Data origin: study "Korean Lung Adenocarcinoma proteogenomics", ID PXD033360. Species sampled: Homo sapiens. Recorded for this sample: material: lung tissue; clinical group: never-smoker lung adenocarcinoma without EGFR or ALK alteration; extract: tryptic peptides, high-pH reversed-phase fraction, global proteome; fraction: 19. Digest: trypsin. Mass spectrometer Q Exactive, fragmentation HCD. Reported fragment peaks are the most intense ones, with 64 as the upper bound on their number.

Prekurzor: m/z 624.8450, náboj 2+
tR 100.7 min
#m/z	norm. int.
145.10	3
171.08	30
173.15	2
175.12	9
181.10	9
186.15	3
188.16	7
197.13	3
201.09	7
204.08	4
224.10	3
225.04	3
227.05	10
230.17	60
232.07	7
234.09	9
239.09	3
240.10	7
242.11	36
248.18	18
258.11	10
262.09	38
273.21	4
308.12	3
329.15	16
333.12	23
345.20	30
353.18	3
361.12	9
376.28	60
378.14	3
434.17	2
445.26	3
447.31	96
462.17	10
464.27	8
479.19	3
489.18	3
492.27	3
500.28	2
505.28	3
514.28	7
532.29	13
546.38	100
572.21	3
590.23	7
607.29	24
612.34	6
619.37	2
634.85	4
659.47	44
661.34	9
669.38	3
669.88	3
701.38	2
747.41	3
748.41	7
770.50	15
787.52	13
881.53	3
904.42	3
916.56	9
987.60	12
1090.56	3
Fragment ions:
ion	m/z
y1	376.28
y2	447.31
y3	546.38
y4	659.47
y5	787.52
y6	916.56
y7	987.60
b2	262.09
b3	333.12
b4	462.17
b5	590.23
y5-NH3	770.50
b5-H2O	572.21
a2	234.09
a4	434.17
AE internal	201.09
C(cam)A-CO internal	204.08
C(cam)A internal	232.07
EQ-H2O internal	240.10
EQ internal	258.11
AEQ internal	329.15
C(cam)AE internal	361.12
C(cam)AEQ internal	489.18
intact tag	230.17
Assignment: TC(cam)AEQIVAK(tmt) (confidence 0.99)
PTMs: carbamidomethylation on C2 and a TMT 6/10/11-plex tag on K9 | Formula: C50[13C]4H94N13[15N]O17S | Calculated monoisotopic mass: 1247.6747 Da | Error: +0.6 ppm | Share of listed intensity explained: 66% | Bond coverage: 7 of 8 | Protein's organism: Homo sapiens | Order taken from the database: T1-C2